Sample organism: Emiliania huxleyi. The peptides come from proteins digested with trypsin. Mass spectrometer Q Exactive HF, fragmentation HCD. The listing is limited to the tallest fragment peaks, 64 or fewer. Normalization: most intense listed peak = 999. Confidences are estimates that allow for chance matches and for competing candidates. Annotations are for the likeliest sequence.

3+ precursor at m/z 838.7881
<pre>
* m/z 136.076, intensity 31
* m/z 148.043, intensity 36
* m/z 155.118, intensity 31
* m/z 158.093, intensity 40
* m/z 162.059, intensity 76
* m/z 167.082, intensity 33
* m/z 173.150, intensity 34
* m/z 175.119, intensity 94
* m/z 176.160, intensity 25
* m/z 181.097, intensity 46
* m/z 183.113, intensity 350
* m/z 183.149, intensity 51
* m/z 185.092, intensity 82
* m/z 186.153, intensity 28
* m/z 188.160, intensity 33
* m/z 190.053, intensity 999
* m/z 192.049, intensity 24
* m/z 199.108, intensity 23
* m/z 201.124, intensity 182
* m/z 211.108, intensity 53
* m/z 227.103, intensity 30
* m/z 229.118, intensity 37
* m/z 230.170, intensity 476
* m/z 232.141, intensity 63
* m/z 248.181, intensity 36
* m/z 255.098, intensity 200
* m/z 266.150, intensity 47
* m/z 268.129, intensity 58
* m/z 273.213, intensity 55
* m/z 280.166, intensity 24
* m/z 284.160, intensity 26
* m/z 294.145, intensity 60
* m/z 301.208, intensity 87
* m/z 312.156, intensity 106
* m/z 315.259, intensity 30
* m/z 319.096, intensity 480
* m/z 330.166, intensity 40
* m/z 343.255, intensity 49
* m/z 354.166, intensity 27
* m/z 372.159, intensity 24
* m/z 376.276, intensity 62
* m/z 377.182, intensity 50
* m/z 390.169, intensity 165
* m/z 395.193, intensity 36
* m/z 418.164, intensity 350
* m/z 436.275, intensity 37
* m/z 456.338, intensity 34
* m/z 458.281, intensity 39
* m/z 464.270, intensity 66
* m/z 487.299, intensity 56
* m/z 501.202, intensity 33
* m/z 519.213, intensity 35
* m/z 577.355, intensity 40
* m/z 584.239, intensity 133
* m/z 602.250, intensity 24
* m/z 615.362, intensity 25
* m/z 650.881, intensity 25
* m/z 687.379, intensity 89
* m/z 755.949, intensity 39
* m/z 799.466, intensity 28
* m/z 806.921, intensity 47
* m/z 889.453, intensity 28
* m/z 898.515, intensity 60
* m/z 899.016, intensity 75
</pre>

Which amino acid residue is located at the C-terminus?
Arginine, written R.

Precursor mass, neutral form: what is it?
First m/z − 1.00728, then × 3: 2513.342 Da.

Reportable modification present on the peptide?
Yes. What should be reported: acetylation on the N-terminus, oxidation on M1 and a TMT 6/10/11-plex tag on K15.

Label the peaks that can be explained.
175.119 y1 +R
687.379 y7
615.362 y10^2+ +GQK[TMT6plex]
650.881 y11^2+ +A
755.949 y13^2+ +PI
799.466 y14^2+ +S
898.515 y16^2+ +PT
190.053 b1 +[Acetyl]-M[Oxidation]
319.096 b2 +E
418.164 b3 +V
519.213 b4 +T
158.093 y1-NH3
255.098 b2-CH4SO
354.166 b3-CH4SO
501.202 b4-H2O
602.250 b5-H2O
162.059 a1
390.169 a3
167.082 int SP-H2O
181.097 int PT-H2O
183.113 int VT-H2O
185.092 int SP
199.108 int PT
201.124 int VT
211.108 int EV-H2O
229.118 int EV
312.156 int EVT-H2O
330.166 int EVT
230.170 whole tag
899.016 y16^2+ isotope

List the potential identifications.
[Acetyl]-M[Oxidation]EVTTVPTSPIAGQK[TMT6plex]PGTSGLR
Conf.: 99%

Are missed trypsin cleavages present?
No, none.

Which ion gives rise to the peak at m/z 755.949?
Assignment for m/z 755.949: y13^2+, i.e. the last 13 residues (PIAGQKPGTSGLR), charge 2+.